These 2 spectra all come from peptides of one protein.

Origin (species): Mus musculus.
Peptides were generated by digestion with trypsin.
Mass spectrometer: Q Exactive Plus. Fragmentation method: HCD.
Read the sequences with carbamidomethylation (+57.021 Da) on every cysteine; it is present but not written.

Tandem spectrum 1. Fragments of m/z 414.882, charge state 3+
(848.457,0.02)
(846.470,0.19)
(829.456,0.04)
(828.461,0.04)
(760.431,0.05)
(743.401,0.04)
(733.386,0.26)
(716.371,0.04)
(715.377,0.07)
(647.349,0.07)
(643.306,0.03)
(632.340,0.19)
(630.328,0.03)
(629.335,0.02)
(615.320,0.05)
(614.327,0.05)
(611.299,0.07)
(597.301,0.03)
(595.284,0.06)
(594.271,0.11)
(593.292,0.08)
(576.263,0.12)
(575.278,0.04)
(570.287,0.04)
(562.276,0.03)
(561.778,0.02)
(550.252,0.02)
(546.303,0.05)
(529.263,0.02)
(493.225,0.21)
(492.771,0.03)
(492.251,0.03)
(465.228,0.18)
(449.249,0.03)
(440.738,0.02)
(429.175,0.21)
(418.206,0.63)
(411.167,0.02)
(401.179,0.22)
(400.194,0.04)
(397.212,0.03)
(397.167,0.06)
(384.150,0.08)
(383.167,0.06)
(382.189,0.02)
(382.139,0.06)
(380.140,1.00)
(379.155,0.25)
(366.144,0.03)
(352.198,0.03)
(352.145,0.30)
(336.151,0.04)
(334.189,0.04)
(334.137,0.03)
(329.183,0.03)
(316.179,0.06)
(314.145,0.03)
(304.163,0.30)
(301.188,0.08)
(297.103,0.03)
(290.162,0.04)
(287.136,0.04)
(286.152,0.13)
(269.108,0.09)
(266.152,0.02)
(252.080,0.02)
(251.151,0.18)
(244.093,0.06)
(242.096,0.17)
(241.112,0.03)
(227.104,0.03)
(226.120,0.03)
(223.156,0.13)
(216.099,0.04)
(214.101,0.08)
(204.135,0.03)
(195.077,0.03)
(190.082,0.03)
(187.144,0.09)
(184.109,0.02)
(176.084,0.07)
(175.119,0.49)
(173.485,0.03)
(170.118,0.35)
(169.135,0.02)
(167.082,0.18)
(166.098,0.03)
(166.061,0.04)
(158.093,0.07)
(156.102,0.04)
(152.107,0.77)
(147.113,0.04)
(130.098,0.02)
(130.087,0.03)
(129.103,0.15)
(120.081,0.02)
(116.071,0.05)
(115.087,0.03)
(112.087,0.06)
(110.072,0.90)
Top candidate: QMHLTK[hydroxyisobutyryl]NER
Chance of being right: 90%
Could also be: none
Matched peaks:
H immonium	110.072
R-NH3 immonium	112.087
y1-NH3	158.093
y1	175.119
b3-H2O++	190.082
NE-CO internal	216.099
HL-CO internal	223.156
MH-CO internal	241.112
b2-H2O	242.096
NE internal	244.093
HL internal	251.151
MH internal	269.108
y2-H2O	286.152
y2-NH3	287.136
K[hydroxyisobutyryl]N-CO internal	301.188
y2	304.163
K[hydroxyisobutyryl]N internal	329.183
HLT-H2O internal	334.189
HLT internal	352.198
b3-H2O	379.155
b3-NH3	380.140
MHL internal	382.189
b3	397.167
y3-H2O	400.194
y3-NH3	401.179
y3	418.206
b4-NH3	493.225
b5-H2O	593.292
b5-NH3	594.271
b5	611.299
y4-H2O	614.327
y4	632.340
y5-H2O	715.377
y5	733.386
y6-H2O	828.461
y6	846.470

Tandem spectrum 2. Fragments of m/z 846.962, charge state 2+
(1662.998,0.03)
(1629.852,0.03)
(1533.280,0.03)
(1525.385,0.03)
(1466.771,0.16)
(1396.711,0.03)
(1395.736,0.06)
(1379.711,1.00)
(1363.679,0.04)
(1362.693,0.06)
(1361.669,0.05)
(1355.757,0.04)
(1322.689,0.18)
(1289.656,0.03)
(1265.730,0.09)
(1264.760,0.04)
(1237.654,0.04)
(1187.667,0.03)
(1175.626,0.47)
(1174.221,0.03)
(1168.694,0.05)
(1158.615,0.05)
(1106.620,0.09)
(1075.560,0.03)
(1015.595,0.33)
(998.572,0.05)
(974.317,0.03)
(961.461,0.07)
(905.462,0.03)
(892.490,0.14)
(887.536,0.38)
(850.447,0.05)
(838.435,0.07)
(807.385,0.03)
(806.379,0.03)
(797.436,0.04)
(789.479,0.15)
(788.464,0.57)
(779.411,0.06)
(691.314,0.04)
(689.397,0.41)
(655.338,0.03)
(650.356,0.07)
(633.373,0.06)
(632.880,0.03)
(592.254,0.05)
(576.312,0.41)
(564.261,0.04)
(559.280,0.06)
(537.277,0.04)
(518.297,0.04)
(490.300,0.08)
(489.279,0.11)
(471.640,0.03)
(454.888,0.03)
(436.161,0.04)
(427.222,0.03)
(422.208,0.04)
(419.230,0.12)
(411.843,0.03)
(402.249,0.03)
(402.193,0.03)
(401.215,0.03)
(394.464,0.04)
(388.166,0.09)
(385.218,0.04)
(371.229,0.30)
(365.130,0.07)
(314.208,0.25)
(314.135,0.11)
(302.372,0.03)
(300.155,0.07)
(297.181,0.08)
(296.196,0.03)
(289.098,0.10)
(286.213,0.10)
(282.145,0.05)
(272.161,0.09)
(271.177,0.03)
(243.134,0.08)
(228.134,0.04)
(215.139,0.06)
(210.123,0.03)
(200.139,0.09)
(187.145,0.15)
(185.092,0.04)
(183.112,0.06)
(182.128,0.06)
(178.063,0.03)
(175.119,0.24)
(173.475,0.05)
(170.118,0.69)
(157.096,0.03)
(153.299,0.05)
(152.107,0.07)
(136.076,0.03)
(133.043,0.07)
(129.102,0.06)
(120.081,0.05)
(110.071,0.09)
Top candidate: VK[hydroxyisobutyryl]GFCQVVISSNLR
Chance of being right: 90%
Could also be: none
Matched peaks:
F immonium	120.081
C(cam) immonium	133.043
y1	175.119
QV-CO internal	200.139
QV internal	228.134
y2-NH3	271.177
K[hydroxyisobutyryl]G internal	272.161
a2	286.213
CQ internal	289.098
b2-H2O	296.196
b2-NH3	297.181
b2	314.208
GFC internal	365.130
b3	371.229
y3-NH3	385.218
CQV internal	388.166
y3	402.249
K[hydroxyisobutyryl]GF internal	419.230
y4	489.279
a4	490.300
b4	518.297
y5-NH3	559.280
y5	576.312
y6	689.397
y7	788.464
y13++	797.436
b6	806.379
b6 isotope	807.385
precursor-NH3++	838.435
y8	887.536
b7	905.462
y9-NH3	998.572
y9	1015.595
y10	1175.626
y11	1322.689
y12-NH3	1362.693
y12	1379.711

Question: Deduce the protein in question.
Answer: Solute carrier family 12 member 5 (Slc12a5, Q91V14).

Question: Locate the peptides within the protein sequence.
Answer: VKGFCQVVISSNLR (761-774), QMHLTKNER (941-949).

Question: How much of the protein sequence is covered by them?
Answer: Sequence coverage is 2% (23 of 1138 residues).